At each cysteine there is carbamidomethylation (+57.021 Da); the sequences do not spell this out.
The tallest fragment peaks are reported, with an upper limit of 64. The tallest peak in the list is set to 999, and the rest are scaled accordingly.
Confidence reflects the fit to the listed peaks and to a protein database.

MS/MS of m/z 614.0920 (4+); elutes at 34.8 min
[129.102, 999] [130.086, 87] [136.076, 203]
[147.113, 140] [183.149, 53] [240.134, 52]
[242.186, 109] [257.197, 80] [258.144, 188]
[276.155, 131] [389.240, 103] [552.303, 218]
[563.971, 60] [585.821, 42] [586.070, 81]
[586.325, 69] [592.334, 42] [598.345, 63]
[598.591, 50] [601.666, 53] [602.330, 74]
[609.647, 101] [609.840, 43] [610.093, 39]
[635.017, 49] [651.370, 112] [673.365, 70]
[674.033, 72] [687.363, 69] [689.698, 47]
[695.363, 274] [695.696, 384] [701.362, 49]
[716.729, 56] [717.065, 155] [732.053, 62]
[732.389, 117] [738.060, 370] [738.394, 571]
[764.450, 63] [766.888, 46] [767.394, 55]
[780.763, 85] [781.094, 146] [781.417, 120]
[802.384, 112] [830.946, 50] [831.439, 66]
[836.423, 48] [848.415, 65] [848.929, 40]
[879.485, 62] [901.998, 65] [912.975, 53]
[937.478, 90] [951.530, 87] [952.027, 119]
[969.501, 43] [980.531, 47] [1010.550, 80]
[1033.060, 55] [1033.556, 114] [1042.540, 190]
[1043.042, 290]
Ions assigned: 147.113 = y1 +K, 276.155 = y2 +E, 389.240 = y3 +I, 552.303 = y4 +Y, 651.370 = y5 +V, 764.450 = y6 +L, 879.485 = y7 +D, 980.531 = y8 +T, 937.478 = y15^2, 1042.540 = y17^2 +PL, 695.363 = y17^3, 738.060 = y18^3 +K, 780.763 = y19^3 +K, 585.821 = y19^4, 242.186 = b2 +IK, 563.971 = b14^3, 901.998 = b15^2 +L, 601.666 = b15^3, 951.530 = b16^2 +V, 1033.060 = b17^2 +Y, 129.102 = y1-18, 130.086 = y1-17, 258.144 = y2-18, 609.840 = precursor-17^4, 136.076 = immonium Y, 586.070 = y19^4+i, 586.325 = y19^4+2i, 610.093 = precursor-17^4+i, 695.696 = y17^3+i, 738.394 = y18^3+i, 781.094 = y19^3+i, 952.027 = b16^2+i, 1033.556 = b17^2+i, 1043.042 = y17^2+i
Candidate: IKKPLSYRKPM[+15.9949]DTDLVYIEK
How sure: very strong
Mods: oxidation on M11
Theoretical neutral mass: 2452.3400 Da
Precursor error: -0.4 ppm
Intensity explained: 74%
Source protein: Protein Wnt-7a (WNT7A, O00755)
Location: 254-273
Taxon: Homo sapiens

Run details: This one is from Homo sapiens. The digesting enzyme was trypsin. Dissociation method: HCD.